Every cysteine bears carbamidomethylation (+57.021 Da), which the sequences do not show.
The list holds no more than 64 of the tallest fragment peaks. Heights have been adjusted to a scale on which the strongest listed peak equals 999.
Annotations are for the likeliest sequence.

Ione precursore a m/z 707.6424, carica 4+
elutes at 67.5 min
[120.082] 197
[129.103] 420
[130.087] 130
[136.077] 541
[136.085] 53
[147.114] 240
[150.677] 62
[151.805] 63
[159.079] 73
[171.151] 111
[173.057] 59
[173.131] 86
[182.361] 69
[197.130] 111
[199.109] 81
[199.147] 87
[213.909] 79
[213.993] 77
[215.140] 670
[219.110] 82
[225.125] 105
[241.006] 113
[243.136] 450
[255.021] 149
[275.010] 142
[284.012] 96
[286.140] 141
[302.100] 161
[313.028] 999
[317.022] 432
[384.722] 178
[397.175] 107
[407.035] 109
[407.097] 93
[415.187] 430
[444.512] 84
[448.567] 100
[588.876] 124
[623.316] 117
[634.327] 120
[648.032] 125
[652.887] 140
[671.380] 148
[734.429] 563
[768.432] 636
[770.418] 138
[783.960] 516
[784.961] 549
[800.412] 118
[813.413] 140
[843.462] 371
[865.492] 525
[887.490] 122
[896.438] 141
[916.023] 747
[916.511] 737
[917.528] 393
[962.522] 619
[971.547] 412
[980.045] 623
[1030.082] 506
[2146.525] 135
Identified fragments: 147.114 = y1, 652.887 = y11²⁺, 734.429 = y12²⁺, 783.960 = y13²⁺, 865.492 = y14²⁺, 916.023 = y15²⁺, 980.045 = y16²⁺, 243.136 = b2, 129.103 = y1-H2O, 130.087 = y1-NH3, 225.125 = b2-H2O, 215.140 = a2, 286.140 = internal IGD, 302.100 = internal GDE, 415.187 = internal IGDE, 120.082 = imm F, 136.077 = imm Y
Best candidate: EIIGDELVQTYVYEGVEAKRIFKK, probability 0.90
Organism: Homo sapiens; Measured neutral mass: 2826.540 Da; Order taken from the database: E1-I2, I3-V8, E14-K23

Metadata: Species sampled: Homo sapiens. Digestion protease: trypsin. Fragmentation by HCD.